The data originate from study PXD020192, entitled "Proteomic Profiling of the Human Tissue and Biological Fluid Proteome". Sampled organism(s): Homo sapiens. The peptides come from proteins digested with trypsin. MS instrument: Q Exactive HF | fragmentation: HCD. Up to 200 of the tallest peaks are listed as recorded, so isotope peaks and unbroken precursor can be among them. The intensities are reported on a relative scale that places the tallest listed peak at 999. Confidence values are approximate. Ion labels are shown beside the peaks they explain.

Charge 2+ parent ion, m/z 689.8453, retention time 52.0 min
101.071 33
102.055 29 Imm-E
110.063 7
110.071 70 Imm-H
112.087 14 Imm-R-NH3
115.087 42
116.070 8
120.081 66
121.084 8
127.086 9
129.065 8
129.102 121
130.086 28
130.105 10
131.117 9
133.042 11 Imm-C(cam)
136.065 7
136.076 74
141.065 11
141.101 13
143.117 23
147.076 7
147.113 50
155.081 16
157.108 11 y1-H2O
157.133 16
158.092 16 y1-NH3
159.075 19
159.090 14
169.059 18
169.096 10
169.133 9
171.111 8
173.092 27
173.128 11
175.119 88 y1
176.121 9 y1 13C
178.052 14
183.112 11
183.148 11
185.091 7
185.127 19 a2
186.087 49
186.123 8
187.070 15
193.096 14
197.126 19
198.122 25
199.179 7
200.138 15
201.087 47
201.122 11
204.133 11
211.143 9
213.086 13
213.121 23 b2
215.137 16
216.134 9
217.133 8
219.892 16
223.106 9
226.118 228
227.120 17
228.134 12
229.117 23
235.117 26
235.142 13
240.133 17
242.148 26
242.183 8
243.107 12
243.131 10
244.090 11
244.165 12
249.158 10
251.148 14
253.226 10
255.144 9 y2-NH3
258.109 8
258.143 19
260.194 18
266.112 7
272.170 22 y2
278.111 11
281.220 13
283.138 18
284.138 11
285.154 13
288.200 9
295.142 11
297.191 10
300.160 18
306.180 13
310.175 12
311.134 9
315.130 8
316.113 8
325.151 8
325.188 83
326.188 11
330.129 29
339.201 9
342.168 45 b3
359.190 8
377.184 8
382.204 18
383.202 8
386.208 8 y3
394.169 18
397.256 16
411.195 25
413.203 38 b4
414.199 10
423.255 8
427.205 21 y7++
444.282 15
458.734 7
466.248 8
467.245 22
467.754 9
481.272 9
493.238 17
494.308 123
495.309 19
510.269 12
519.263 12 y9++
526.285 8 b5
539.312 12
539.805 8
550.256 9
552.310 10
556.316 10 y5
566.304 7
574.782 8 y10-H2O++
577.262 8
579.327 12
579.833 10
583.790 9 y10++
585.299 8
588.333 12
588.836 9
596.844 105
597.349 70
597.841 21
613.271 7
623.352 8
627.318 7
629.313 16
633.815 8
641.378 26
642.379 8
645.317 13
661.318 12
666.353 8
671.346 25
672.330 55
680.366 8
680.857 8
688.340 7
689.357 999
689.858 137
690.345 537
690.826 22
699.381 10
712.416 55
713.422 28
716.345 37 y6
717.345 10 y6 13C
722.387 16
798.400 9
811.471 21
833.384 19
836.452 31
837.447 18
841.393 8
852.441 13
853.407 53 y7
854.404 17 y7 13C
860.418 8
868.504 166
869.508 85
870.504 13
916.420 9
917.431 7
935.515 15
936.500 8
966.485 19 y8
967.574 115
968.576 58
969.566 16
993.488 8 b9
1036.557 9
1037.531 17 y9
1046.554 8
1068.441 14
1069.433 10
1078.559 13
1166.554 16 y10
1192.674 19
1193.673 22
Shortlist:
1. [+42.0106]-AVEALHC[+57.0215]GLNPR 0.99
Formula: C58H95N19O18S
Theoretical neutral mass: 1377.6823 Da
Error: -4.5 ppm
Bond coverage: 9 of 11
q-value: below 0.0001
Observed mass: 1377.676 Da
Probably mixed in: ANPQVGVAFPHIK, 2+, precursor 689.39. Ions: 147.113 [y1], 186.087 [b2], 260.194 [y2], 283.138 [b3], 397.256 [y3], 411.195 [b4], 494.308 [y4], 666.353 [b7], 811.471 [y7], 1192.674 [y11]